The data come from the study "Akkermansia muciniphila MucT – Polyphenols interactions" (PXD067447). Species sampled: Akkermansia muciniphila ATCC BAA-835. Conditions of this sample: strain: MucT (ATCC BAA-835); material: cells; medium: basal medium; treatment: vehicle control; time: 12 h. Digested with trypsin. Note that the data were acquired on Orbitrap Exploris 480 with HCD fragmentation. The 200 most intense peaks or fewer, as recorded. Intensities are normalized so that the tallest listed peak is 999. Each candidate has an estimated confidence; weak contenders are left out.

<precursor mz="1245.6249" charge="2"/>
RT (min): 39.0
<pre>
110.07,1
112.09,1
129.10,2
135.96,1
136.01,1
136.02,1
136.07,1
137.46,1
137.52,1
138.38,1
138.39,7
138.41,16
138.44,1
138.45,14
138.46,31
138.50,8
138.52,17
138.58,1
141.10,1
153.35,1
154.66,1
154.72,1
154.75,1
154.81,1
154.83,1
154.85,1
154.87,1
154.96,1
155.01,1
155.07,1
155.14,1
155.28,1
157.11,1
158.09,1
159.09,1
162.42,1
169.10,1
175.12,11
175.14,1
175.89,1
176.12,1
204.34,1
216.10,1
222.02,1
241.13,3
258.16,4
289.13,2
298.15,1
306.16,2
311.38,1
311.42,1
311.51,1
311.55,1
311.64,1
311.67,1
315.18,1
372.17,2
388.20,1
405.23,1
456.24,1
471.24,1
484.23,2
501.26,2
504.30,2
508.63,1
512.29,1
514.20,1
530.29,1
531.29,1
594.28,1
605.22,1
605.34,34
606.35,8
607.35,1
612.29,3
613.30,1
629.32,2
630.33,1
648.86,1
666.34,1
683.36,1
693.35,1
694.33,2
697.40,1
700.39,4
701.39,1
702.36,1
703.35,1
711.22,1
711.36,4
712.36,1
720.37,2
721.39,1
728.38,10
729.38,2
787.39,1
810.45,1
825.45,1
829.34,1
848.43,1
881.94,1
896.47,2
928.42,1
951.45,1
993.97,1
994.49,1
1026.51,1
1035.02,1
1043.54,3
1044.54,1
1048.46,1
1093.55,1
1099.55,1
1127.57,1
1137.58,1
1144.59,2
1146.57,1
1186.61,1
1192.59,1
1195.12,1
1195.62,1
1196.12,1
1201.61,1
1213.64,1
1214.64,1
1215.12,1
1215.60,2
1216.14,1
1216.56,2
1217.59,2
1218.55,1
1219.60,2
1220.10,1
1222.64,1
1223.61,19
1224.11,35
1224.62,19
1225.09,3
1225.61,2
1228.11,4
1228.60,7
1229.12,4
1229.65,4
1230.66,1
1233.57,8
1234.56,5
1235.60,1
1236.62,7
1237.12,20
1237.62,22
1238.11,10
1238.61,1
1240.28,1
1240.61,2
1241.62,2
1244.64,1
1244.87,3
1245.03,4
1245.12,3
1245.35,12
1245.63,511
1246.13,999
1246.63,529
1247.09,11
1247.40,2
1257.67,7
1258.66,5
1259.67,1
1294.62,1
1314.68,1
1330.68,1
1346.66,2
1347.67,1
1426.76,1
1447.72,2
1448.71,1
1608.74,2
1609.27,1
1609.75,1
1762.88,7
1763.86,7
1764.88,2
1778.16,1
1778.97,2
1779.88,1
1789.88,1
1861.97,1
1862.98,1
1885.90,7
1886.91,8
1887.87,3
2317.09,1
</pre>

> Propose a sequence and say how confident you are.
TRGWQVPAFTLPANCQDTVVMR
Confidence in the match: 0.99
Other contenders: none in contention

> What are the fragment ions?
112.09 imm R-17, 157.11 y1-18, 158.09 y1-17, 159.09 imm W, 175.12 y1, 176.12 y1 isotope, 241.13 b2-17, 258.16 b2, 289.13 y2-17, 298.15 b3-17, 306.16 y2, 315.18 b3, 372.17 internal GWQ, 388.20 y3-17, 405.23 y3, 471.24 internal GWQV, 484.23 b4-17, 501.26 b4, 504.30 y4, 605.34 y5, 606.35 y5 isotope, 607.35 y5 2nd isotope, 612.29 b5-17, 629.32 b5, 700.39 a6, 702.36 y6-18, 711.36 b6-17, 712.36 b6-17 isotope, 720.37 y6, 728.38 b6, 729.38 b6 isotope, 848.43 y7, 881.94 y16^2, 896.47 b8, 951.45 y8, 993.97 b18^2, 1026.51 b9-17, 1035.02 b19-17^2, 1043.54 b9, 1044.54 b9 isotope, 1048.46 y9-17, 1127.57 b10-17, 1144.59 b10, 1195.12 y21^2, 1195.62 y21^2 isotope, 1196.12 y21^2 2nd isotope, 1216.56 y11-17, 1233.57 y11, 1236.62 p-18^2, 1237.12 p-17^2, 1237.62 p-17^2 isotope, 1245.63 p^2, 1246.13 p^2 isotope, 1246.63 p^2 2nd isotope, 1257.67 b11, 1346.66 y12, 1347.67 y12 isotope, 1447.72 y13, 1762.88 y16, 1885.90 b17, 1886.91 b17 isotope

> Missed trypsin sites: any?
Number missed: 1, directly after R2.

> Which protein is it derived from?
Glutamate decarboxylase (Amuc_0372, B2UN99), residues 399 to 420.

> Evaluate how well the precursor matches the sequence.
Calc. m/z 1245.6227, error +1.8 ppm.

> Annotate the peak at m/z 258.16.
For m/z 258.16, the assignment is b2: the first 2 residues (TR), charge 1+.